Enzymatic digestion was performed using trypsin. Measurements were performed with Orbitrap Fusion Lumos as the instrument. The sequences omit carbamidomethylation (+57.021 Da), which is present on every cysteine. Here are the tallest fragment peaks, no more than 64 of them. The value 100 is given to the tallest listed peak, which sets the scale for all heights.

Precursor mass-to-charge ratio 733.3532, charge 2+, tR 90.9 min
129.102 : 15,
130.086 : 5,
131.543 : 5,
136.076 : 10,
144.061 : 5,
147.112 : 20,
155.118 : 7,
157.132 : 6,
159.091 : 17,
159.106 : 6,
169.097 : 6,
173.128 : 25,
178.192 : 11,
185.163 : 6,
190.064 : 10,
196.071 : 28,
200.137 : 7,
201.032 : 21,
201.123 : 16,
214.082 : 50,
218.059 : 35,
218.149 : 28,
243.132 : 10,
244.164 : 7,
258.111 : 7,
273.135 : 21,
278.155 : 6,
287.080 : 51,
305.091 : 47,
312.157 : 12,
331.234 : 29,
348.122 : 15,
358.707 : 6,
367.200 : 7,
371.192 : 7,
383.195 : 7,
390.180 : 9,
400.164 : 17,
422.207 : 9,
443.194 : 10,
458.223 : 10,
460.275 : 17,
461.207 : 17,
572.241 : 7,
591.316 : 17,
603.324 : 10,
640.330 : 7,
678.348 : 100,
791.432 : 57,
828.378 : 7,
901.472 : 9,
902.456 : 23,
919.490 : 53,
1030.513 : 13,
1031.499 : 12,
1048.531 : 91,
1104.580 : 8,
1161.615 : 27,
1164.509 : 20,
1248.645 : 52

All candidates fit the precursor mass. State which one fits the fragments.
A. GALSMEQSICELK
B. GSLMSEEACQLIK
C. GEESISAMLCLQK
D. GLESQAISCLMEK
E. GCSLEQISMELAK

Which one? E, GCSLEQISMELAK. The counts of b and y ions that match are 1 for A, 1 for B, 2 for C, 1 for D and 13 for E.

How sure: 99%
Matched peaks: 147.112: y1+, 218.149: y2+, 331.234: y3+, 460.275: y4+, 591.316: y5+, 678.348: y6+, 791.432: y7+, 919.490: y8+, 1048.531: y9+, 1161.615: y10+, 1248.645: y11+, 218.059: b2+, 305.091: b3+, 129.102: y1-H2O+, 130.086: y1-NH3+, 200.137: y2-H2O+, 201.123: y2-NH3+, 901.472: y8-H2O+, 902.456: y8-NH3+, 1030.513: y9-H2O+, 1031.499: y9-NH3+, 287.080: b3-H2O+, 400.164: b4-H2O+, 190.064: a2+, 243.132: internal LE, 348.122: internal SME, 371.192: internal LEQ, 458.223: internal SLEQ, 461.207: internal ISME